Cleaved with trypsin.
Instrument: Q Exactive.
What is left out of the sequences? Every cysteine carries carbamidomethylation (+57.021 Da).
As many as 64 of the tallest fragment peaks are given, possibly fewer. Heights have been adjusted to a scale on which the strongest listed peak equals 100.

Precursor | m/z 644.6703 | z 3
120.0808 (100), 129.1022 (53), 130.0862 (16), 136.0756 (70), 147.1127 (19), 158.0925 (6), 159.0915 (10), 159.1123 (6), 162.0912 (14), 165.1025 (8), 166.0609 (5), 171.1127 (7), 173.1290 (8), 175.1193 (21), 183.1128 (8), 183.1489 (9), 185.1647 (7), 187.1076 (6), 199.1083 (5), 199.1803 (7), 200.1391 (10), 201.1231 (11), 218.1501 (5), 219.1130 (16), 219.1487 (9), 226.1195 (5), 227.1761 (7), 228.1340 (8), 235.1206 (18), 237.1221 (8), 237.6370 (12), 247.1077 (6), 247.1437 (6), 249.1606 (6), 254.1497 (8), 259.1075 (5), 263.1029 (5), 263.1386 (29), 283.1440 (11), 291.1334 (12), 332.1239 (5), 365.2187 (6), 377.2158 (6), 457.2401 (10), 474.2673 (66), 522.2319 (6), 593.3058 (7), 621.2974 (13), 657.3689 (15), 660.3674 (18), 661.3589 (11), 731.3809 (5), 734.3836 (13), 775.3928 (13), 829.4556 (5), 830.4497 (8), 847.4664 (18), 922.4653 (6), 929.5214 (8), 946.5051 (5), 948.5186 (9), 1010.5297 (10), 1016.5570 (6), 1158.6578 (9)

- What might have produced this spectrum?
  TEGPHVLLYFDSVPTTR
Reliability: very likely, 90%

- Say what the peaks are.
  immonium F = 120.0808; immonium Y = 136.0756; y4 = 474.2673; y1 = 175.1193; b8 = 847.4664; y6 = 660.3674; PH internal = 235.1206; b7 = 734.3836; y7 = 775.3928; b6 = 621.2974; y4++ = 237.6370; y4-NH3 = 457.2401; b9 = 1010.5297; LL internal = 227.1761; LL-CO internal = 199.1803; a6 = 593.3058; PT-CO internal = 171.1127; y3 = 377.2158; SV internal = 187.1076; SV-CO internal = 159.1123; y8 = 922.4653; b5 = 522.2319; y1-NH3 = 158.0925; FD internal = 263.1029; PT internal = 199.1083; b8-H2O = 829.4556

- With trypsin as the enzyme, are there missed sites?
  None.